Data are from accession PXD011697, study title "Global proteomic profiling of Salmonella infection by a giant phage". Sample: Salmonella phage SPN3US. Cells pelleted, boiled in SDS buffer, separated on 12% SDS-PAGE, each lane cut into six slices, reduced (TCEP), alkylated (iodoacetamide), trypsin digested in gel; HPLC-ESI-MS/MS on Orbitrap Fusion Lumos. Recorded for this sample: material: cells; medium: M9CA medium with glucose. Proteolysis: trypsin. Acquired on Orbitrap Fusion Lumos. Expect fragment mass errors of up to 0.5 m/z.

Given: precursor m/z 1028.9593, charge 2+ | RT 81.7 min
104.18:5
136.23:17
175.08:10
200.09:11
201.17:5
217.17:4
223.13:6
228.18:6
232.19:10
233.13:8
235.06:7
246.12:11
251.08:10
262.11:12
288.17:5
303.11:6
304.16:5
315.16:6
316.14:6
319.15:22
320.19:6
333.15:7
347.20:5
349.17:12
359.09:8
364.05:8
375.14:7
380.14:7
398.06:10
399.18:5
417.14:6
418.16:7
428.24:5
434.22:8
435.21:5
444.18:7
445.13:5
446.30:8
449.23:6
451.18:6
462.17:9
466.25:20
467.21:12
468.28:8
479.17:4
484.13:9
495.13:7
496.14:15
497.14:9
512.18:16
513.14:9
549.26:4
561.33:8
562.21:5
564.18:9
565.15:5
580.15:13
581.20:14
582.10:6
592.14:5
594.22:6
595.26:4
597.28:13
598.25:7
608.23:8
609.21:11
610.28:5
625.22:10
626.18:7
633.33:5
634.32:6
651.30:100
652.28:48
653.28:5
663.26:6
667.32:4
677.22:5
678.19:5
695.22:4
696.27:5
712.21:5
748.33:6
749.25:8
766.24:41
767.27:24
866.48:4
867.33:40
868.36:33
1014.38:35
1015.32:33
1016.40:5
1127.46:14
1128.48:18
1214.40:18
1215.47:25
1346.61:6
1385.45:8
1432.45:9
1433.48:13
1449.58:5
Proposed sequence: YSMNISM[Oxidation]SLFTN[Deamidated]GQFSGR [uncertain]; or YSM[Oxidation]NISMSLFTN[Deamidated]GQFSGR [uncertain]
Neutral mass: 2055.904 Da
Peak annotations for the leading candidate:
mz,ion
175.08,y1
232.19,y2
319.15,y3
466.25,y4
594.22,y5
651.30,y6
766.24,y7
867.33,y8
1014.38,y9
1127.46,y10
564.18,y10(2+)
1214.40,y11
608.23,y11(2+)
251.08,b2
496.14,b4
609.21,b5
696.27,b6
449.23,y4-NH3
633.33,y6-H2O
634.32,y6-NH3
748.33,y7-H2O
749.25,y7-NH3
364.05,b3-H2O
479.17,b4-NH3
592.14,b5-NH3
678.19,b6-H2O
223.13,a2
581.20,a5
610.28,b5 isotope
652.28,y6 isotope
767.27,y7 isotope